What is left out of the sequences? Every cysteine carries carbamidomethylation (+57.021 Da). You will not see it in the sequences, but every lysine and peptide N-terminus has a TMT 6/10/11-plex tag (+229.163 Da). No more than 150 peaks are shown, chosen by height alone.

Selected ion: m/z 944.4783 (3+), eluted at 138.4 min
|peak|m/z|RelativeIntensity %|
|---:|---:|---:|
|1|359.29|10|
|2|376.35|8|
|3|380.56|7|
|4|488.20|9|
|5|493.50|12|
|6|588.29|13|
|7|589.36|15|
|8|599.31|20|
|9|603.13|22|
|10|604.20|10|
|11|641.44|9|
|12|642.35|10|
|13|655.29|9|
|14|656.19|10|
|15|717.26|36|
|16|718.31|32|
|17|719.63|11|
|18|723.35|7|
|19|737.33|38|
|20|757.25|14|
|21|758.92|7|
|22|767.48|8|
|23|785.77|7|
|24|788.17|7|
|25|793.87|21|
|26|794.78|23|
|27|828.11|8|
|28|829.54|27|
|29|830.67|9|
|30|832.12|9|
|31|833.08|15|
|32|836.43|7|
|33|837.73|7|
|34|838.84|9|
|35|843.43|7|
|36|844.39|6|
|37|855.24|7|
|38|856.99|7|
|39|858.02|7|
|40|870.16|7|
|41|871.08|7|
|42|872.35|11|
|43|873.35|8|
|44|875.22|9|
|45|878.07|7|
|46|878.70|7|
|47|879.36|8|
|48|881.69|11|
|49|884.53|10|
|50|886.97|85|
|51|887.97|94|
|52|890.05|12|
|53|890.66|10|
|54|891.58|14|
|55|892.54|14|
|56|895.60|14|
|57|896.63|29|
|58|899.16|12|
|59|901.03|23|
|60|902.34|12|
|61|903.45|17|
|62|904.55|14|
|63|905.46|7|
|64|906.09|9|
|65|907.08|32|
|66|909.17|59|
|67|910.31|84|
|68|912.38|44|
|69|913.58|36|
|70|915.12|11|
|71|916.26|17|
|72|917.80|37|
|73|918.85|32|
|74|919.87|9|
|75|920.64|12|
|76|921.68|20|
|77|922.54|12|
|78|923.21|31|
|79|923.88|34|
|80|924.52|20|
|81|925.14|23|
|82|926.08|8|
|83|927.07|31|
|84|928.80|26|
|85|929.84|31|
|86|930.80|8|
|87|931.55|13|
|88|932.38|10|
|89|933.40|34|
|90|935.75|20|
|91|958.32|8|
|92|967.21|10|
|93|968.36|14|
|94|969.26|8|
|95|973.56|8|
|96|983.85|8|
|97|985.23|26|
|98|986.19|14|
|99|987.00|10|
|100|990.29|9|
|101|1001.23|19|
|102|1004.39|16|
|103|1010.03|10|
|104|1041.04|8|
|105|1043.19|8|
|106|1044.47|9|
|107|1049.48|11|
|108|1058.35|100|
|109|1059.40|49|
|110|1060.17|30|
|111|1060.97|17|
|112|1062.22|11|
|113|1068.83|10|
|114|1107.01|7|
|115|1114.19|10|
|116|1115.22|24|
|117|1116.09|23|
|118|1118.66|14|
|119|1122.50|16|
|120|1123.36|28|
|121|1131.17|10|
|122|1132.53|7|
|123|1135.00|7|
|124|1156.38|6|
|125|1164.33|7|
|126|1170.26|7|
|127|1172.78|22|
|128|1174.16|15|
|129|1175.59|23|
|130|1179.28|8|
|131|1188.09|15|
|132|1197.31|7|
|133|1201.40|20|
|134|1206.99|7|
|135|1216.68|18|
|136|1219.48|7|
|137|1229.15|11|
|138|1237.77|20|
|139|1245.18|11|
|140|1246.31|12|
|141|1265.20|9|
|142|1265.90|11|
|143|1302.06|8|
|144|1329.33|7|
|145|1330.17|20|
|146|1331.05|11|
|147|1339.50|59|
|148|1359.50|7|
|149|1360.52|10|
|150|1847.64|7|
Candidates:
#1 EEDRIIPGGIYNADLNDEWVQR (high)
Chemical formula: C121[13C]4H192N33[15N]O41 | Backbone bonds with an ion: 12 of 21 | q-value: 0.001 | Protein match: Cystatin-SN (CST1, P01037) | Location: 25-46 | Stretches of unproven order: E1-E2, R4-I5, P7-Y11, L15-D17, W19-V20
Fragment matches: 1058.35 -> b17++, 886.97 -> b14++, 737.33 -> b11++, 717.26 -> y5, 923.88 -> y16++, 829.54 -> b13++, 1115.22 -> y19++, 603.13 -> b3, 1172.78 -> y20++, 793.87 -> b12++, 1122.50 -> b18++ or b8-NH3, 588.29 -> y4, 493.50 -> b6++, 872.35 -> b5, 604.20 -> b3 iso1, 359.29 -> b1 or y5++, 488.20 -> b2, 1265.20 -> b20++, 1359.50 -> y11, 878.07 -> b14-H2O++, 1329.33 -> b21++

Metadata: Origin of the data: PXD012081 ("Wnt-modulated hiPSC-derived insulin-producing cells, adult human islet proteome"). The sample was prepared from Homo sapiens. Digestion: trypsin. The peptide ions were fragmented by CID; the mass spectrometer was Orbitrap Fusion. Fragments were measured at unit resolution, so match them within 0.5 m/z.